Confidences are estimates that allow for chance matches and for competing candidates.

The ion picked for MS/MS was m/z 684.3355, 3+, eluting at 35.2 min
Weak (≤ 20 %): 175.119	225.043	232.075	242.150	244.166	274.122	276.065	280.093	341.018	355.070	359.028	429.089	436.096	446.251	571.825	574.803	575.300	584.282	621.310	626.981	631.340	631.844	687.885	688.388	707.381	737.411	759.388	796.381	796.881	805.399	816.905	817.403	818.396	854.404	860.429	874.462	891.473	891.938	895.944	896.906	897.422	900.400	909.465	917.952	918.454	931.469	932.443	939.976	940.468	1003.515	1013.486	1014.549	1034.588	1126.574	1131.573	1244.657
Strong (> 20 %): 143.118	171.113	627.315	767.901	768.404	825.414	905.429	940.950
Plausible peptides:
* AVAC(cam)DC(cam)LLQEHFYLRR, 99%
Mods: carbamidomethylation on C4 and carbamidomethylation on C6
Formula: C89H139N27O25S2
Precursor error: -1.5 ppm
Bond coverage: 9 of 15
Source protein: Large ribosomal subunit protein mL65 (MRPS30, Q9NP92)
Residues: 144-159
Organism: Homo sapiens
Neutral mass: 2049.985 Da
Order not shown by the fragments: A1-V2, Q9-E10, H11-R15
Fragment assignments:
mz,ion
940.950,y14++
143.118,a2
768.404,y11++ isotope
767.901,y11++
825.414,y12++
905.429,y13++
171.113,b2
175.119,y1
688.388,y10++ isotope
631.844,y9++ isotope
687.885,y10++
932.443,y14-NH3++
631.340,y9++
817.403,y12-NH3++ isotope
242.150,b3
1003.515,y7-NH3
276.065,C(cam)D internal
575.300,y8++ isotope
874.462,y6-NH3
1131.573,y8-NH3
759.388,y11-NH3++
574.803,y8++
232.075,AC(cam) internal
1244.657,y9-NH3
436.096,C(cam)DC(cam) internal
816.905,y12-NH3++
737.411,y5-NH3
446.251,y6++
274.122,C(cam)L internal

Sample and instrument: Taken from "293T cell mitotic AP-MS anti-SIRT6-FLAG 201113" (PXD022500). The origin of the sample is Homo sapiens. Conditions of this sample: strain: HEK293T; material: cells; treatment: paclitaxel (mitotic arrest); time: mitosis; medium: DMEM with 10% fetal bovine serum; extract: anti-FLAG immunoprecipitation, in-gel digest. The digestion used trypsin. Run on Q Exactive HF, fragmented with HCD.